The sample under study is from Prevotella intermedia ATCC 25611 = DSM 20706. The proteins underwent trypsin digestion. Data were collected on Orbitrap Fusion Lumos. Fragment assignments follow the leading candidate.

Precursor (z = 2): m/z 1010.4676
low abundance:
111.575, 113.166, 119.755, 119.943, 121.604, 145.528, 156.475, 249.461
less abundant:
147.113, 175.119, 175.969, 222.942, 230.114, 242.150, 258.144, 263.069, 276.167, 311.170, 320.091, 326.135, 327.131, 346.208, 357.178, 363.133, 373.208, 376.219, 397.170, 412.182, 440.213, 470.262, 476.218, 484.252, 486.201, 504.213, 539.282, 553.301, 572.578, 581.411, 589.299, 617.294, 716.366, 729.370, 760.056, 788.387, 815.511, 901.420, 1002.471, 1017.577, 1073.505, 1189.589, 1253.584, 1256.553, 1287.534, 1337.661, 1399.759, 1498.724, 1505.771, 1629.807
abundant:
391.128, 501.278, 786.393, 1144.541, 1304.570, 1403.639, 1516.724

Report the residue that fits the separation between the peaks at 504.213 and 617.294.
The spacing of 113.081 matches leucine or isoleucine (L/I), whose residue mass is 113.084.

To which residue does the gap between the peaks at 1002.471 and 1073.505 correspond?
Gap of 71.034 observed, consistent with residue mass 71.037 for alanine (A).

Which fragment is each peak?
* 175.119 = y1
* 230.114 = int QT
* 242.150 = int GAI
* 263.069 = b2
* 276.167 = y2
* 320.091 = b3
* 327.131 = b4-CH4SO
* 357.178 = int DGAI
* 363.133 = a4
* 391.128 = b4
* 440.213 = b5-CH4SO
* 476.218 = a5
* 484.252 = y4-NH3
* 486.201 = b5-H2O
* 501.278 = y4
* 504.213 = b5
* 553.301 = b6-CH4SO
* 589.299 = a6
* 617.294 = b6
* 716.366 = b7
* 729.370 = y6
* 786.393 = y7
* 901.420 = y8
* 1002.471 = y9
* 1073.505 = y10
* 1144.541 = y11
* 1287.534 = y12-NH3
* 1304.570 = y12
* 1403.639 = y13
* 1498.724 = y14-H2O
* 1516.724 = y14
* 1629.807 = y15

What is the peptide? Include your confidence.
M[Oxidation]DGAILVC[Carbamidomethyl]AATDGPMPQTR
ID confidence: secure, 99%

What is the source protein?
Elongation factor Tu (tuf, A0A2G9IHV0), residues 101 to 119.